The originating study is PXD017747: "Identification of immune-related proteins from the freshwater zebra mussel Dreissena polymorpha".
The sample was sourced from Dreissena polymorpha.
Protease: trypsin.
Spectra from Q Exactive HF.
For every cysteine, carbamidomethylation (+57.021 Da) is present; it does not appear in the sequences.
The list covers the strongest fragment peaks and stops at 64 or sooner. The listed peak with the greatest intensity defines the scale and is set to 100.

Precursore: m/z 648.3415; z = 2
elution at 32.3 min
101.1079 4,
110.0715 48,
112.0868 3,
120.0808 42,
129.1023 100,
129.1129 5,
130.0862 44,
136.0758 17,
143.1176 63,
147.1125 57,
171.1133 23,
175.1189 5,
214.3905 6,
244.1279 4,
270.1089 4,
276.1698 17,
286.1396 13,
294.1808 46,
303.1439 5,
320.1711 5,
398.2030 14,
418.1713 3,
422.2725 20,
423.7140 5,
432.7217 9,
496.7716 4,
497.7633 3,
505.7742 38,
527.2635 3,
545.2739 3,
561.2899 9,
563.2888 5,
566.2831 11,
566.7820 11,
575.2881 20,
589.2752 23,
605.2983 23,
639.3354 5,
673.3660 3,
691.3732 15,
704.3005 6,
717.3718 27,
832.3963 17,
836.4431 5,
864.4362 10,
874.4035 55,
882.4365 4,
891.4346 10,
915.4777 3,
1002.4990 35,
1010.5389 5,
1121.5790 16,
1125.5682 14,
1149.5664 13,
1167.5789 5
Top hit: GLDYRPGDKFK
Estimated confidence: 99%
Modifications: none; Formula: C59H90N16O17; Error: +1.1 ppm; Cleavages seen: 6 of 10; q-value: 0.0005; Taxon: Dreissena polymorpha; Measured neutral mass: 1294.668 Da
Matched peaks:
- y1, 147.1125
- y2, 294.1808
- y3, 422.2725
- y6, 691.3732
- y8, 1010.5389
- y8²⁺, 505.7742
- y9, 1125.5682
- y9²⁺, 563.2888
- b2, 171.1133
- b3, 286.1396
- b5, 605.2983
- b8, 874.4035
- b9, 1002.4990
- b10, 1149.5664
- b10²⁺, 575.2881
- y1-H2O, 129.1023
- y1-NH3, 130.0862
- y2-H2O, 276.1698
- y6-H2O, 673.3660
- y8-H2O²⁺, 496.7716
- b10-H2O²⁺, 566.2831
- a2, 143.1176
- a10, 1121.5790
- parent-H2O²⁺, 639.3354
- int(DK), 244.1279
- int(PGD), 270.1089
- int(YR), 320.1711
- int(PGDK), 398.2030
- int(PGDKF), 545.2739
- immonium K, 101.1079
- immonium R-NH3, 112.0868
- immonium F, 120.0808
- immonium R, 129.1129
- immonium Y, 136.0758
- b10-H2O²⁺+i, 566.7820